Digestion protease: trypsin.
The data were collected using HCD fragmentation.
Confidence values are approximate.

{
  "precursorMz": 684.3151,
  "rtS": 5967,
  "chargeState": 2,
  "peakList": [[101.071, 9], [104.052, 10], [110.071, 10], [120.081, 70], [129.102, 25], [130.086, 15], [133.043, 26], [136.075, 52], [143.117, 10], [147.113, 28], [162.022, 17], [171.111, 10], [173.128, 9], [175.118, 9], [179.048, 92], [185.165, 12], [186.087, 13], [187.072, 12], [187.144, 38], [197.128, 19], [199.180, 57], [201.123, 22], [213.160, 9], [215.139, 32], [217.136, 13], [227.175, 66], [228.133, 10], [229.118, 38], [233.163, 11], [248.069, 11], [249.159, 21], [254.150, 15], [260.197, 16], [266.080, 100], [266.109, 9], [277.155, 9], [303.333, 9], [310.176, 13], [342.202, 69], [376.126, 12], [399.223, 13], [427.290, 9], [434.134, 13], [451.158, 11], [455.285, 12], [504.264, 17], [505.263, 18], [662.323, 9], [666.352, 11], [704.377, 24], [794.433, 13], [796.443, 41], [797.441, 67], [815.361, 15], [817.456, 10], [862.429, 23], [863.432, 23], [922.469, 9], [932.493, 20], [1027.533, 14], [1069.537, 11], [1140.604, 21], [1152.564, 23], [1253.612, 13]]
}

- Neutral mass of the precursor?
  Subtract 1.00728 from the m/z and multiply the result by 2: 1366.616 Da.

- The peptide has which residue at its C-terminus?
  Cysteine, C.

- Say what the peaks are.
  immonium Q	101.071
immonium C(cam)	133.043
immonium Y	136.075
y1	179.048
a2	201.123
b2	229.118
y2-H2O	248.069
y2	266.080
b3	342.202
y3-H2O	376.126
a4	427.290
y4-NH3	434.134
y4	451.158
b4	455.285
internal-DLLY	505.263

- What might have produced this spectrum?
  LDLLYNNAGQSC(+57.02)
Certainty: confident

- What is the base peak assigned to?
  m/z 266.080 represents y2, namely the last 2 residues (SC), charge 1+.

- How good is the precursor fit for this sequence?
  Compared with the calculated m/z (684.3166), the error amounts to -2.2 ppm.

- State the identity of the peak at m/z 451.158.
  Assignment for m/z 451.158: y4, i.e. the last 4 residues (GQSC), charge 1+.

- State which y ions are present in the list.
  y1, y2 and y4.